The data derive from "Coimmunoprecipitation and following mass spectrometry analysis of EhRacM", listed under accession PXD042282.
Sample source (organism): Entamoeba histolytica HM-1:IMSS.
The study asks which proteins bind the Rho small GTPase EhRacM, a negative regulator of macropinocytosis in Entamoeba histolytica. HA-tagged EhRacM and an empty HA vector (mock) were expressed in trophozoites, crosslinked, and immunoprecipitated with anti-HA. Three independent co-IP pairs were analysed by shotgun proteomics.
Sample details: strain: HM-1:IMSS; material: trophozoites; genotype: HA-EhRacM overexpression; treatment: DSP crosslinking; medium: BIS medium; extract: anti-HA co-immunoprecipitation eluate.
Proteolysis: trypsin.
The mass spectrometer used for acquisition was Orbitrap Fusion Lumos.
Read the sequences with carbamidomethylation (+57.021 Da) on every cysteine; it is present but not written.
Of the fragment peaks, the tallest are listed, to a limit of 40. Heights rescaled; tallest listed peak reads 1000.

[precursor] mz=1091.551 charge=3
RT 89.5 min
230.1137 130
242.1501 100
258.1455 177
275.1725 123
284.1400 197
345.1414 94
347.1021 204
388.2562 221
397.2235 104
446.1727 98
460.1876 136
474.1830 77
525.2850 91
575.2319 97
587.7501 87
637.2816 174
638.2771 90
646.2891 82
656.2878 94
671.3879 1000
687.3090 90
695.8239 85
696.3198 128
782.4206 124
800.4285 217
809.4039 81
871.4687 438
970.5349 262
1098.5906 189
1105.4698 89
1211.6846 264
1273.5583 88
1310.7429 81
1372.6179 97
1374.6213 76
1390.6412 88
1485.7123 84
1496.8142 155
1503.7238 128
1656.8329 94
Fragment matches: 275.1725 y(2) +QK, 388.2562 y(3) +I, 671.3879 y(5) +PW, 800.4285 y(6) +E, 871.4687 y(7) +A, 970.5349 y(8) +V, 1098.5906 y(9) +Q, 1211.6846 y(10) +L, 1310.7429 y(11) +V, 1496.8142 y(13) +GE, 1656.8329 y(14) +C, 230.1137 b(2) +TQ, 345.1414 b(3) +D, 474.1830 b(4) +E, 575.2319 b(5) +T, 1105.4698 b(11), 1390.6412 b(14) +SVV, 1503.7238 b(15) +I, 258.1455 y(2)-NH3, 782.4206 y(6)-H2O, 656.2878 b(6)-H2O, 1273.5583 b(13)-H2O, 1372.6179 b(14)-H2O, 1485.7123 b(15)-H2O, 242.1501 int(LQ), 284.1400 int(PW), 347.1021 int(CGE), 397.2235 int(PWI), 446.1727 int(CGEV), 460.1876 int(LCGE), 525.2850 int(PWIQ)
Best candidate: TQDETVGDGTTSVVILCGEVLQVAEPWIQK
Reliability: 99%
Close rivals: nothing close
Modified residues: only the fixed ones | Intensity explained: 86% | Protein match: T-complex protein 1 subunit gamma (EHI_158250, C4M2E4) | Species: Entamoeba histolytica | Observed mass: 3271.631 Da | Order not fixed by the main ion series: T1-Q2, V6-T11, S12-V14, G18-E19, P26-W27, Q29-K30